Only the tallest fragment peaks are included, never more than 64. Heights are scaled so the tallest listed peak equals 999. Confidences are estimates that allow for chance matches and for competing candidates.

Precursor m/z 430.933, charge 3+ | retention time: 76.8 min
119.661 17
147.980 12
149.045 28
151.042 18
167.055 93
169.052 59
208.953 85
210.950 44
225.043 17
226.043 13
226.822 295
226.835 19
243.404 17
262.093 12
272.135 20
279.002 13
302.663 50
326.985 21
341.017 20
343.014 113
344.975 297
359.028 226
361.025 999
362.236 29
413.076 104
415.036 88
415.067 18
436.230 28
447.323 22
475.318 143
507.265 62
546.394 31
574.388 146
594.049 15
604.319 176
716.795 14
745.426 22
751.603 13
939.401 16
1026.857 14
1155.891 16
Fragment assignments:
- 436.230: y3 +FNR
- 507.265: y4 +A
- 604.319: y5 +P
- 302.663: y5++
- 362.236: b1 +(+304.21)-G
- 475.318: b2 +L
- 574.388: b3 +V
- 272.135: y2-NH3
- 447.323: a2
- 546.394: a3
Suggested sequence: (+304.21)-GLVIPAFNR
Match probability: 99%
PTMs: a TMTpro tag on the N-terminus
Chemical formula: C54[13C]7H100N14[15N]2O14
Calculated mass: 1289.7780 Da
Explained intensity: 21%
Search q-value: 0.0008
Observed mass: 1289.777 Da
Residues the ladder does not order: F7-R9

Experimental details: Digested with trypsin. The spectra were recorded on Orbitrap Fusion Lumos.